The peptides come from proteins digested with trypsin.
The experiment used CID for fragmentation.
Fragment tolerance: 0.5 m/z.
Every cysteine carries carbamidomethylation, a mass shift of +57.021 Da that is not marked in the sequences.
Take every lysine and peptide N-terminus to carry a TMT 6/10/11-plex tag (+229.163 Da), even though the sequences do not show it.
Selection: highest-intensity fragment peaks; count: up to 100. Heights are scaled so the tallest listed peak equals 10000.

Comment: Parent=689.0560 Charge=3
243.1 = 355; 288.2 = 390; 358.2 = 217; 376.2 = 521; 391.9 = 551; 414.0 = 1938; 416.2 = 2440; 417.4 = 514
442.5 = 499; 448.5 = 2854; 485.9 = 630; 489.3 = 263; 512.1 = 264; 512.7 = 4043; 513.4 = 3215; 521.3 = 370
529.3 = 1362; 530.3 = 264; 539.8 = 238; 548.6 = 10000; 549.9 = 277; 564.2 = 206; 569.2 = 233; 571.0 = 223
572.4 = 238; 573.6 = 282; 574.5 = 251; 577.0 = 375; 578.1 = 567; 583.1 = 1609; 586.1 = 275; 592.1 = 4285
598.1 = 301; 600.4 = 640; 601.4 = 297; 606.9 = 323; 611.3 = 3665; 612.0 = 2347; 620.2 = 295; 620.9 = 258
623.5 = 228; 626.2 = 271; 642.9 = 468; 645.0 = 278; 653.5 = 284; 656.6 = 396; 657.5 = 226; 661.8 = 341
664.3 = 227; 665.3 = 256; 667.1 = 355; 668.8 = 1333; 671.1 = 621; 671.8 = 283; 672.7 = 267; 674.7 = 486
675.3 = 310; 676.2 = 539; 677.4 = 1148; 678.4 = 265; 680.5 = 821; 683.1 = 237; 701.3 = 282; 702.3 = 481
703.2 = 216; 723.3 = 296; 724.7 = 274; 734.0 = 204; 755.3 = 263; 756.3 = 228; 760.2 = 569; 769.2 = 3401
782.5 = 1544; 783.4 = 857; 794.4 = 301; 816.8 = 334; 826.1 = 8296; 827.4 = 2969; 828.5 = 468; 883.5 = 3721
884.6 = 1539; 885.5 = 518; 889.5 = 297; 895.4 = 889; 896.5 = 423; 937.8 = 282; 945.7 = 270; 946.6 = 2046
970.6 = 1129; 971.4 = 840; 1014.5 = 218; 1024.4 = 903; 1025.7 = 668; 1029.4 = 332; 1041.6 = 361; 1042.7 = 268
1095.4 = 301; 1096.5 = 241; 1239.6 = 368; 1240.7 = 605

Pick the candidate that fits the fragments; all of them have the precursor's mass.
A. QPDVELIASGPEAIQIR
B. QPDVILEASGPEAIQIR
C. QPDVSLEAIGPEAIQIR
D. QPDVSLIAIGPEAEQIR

Candidate B, QPDVILEASGPEAIQIR.

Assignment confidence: almost certain
Ion assignments: b8++ = 548.6 | b9++ = 592.1 | y8 = 883.5 | b10-H2O++ = 611.3 | b13++ = 769.2 | b6++ = 448.5 | y3 = 416.2 | y7++ = 414.0 | b5 = 782.5 | y8 13C = 884.6 | y4 = 529.3 | b11++ = 668.8 | y9 = 970.6 | b7 = 1024.4 | b6 = 895.4 | b5 13C = 783.4 | y9 13C = 971.4 | y5 = 600.4 | y3 13C = 417.4 | b6 13C = 896.5 | y2 = 288.2 | y10++ = 521.3 | b10 = 1239.6 | y10 = 1041.6 | y5 13C = 601.4 | y10 13C = 1042.7 | y4 13C = 530.3 | b1 = 358.2